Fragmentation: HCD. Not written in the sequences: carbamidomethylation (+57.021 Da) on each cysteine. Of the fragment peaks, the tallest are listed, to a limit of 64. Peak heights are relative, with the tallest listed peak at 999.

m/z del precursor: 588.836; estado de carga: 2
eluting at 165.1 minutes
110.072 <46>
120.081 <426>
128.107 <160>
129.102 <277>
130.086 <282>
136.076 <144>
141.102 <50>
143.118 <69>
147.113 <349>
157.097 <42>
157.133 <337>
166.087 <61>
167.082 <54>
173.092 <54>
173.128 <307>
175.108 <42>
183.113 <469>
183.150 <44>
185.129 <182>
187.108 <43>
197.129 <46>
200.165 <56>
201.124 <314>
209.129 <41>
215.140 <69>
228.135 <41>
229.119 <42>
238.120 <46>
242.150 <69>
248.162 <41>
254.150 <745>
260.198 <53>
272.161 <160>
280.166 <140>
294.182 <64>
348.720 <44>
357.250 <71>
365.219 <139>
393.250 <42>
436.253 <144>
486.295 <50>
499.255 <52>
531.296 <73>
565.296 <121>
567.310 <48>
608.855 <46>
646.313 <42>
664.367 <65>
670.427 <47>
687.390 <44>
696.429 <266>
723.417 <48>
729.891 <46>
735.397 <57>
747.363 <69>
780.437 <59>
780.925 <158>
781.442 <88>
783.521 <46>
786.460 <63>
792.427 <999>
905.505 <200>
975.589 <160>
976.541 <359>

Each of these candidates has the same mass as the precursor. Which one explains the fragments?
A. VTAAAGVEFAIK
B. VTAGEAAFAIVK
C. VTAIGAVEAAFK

C: VTAIGAVEAAFK.

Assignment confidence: 99%
Labelled peaks: y1 147.113, y2 294.182, y3 365.219, y4 436.253, y5 565.296, y6 664.367, y7 735.397, y8 792.427, y9 905.505, y10 976.541, b2 201.124, b3 272.161, y1-H2O 129.102, y1-NH3 130.086, b2-H2O 183.113, b3-H2O 254.150, a2 173.128, int(AI-CO) 157.133, int(TA) 173.092, int(AI) 185.129, int(GAV) 228.135, int(VE) 229.119, int(AIG) 242.150, imm F 120.081